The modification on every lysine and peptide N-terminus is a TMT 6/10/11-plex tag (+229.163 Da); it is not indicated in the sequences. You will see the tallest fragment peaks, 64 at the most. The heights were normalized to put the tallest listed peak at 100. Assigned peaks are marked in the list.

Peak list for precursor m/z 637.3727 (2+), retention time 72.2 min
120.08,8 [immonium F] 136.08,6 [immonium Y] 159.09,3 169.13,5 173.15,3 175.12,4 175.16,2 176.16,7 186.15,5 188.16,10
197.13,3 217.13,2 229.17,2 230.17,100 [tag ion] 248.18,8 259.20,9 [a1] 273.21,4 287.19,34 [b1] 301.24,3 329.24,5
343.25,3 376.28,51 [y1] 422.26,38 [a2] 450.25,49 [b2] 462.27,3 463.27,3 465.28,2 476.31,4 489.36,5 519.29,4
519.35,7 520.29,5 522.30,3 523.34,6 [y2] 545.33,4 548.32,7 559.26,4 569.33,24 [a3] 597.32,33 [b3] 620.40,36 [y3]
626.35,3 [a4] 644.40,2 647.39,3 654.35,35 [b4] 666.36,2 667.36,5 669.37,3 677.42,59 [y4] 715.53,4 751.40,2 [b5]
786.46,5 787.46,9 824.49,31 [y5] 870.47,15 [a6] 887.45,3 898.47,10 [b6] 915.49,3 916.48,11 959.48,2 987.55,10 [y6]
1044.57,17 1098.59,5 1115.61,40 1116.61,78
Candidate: GYFGPFK [0.99]
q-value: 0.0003

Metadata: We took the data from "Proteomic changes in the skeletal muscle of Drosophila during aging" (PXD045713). Organism(s): Drosophila melanogaster. The sample: run type: fraction series; strain: w1118; material: thorax (skeletal muscle), male; mixed conditions: age 1 week and 8 weeks; fraction: 15. Digest: trypsin. The spectra come from Orbitrap Fusion, and fragmentation was by HCD.